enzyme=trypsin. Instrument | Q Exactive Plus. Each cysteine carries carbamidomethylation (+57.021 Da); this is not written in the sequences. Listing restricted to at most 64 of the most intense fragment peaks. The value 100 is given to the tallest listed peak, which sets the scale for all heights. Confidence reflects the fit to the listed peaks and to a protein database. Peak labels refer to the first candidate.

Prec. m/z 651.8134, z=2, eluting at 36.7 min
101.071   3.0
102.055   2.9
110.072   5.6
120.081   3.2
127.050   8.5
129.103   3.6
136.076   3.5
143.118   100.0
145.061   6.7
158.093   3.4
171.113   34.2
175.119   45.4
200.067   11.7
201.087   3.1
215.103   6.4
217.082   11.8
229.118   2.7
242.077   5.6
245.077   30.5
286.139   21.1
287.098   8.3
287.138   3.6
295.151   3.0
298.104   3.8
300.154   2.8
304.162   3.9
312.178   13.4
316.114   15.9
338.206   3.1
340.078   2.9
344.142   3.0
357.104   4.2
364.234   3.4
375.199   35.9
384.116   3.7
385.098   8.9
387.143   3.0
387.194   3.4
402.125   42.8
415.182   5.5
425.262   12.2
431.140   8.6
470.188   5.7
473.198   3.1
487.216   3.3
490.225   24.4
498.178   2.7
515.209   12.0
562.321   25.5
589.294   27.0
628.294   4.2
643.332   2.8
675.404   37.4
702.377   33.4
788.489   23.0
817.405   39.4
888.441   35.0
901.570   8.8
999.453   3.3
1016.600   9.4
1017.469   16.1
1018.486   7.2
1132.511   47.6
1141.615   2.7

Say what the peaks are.
102.055 imm(E) | 143.118 a2 | 158.093 y1-NH3 | 171.113 b2 | 175.119 y1 | 201.087 internal EA | 215.103 internal VD | 217.082 internal DE-CO | 229.118 internal DL | 245.077 internal DE | 286.139 b3 | 287.138 y2-NH3 | 298.104 internal DEA-H2O | 300.154 internal ADL | 304.162 y2 | 316.114 internal DEA | 344.142 internal VDE | 375.199 y3 | 415.182 b4 | 431.140 internal DEAD | 473.198 y4-NH3 | 490.225 y4 | 589.294 y5 | 702.377 y6 | 817.405 y7 | 888.441 y8 | 999.453 b10 | 1132.511 y10

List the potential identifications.
AVDEADLVDAER
Probability: 99%
Other candidates: none in contention

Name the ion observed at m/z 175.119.
m/z 175.119 is y1: the last residue (R), charge 1+.

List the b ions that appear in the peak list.
b2, b3, b4 and b10.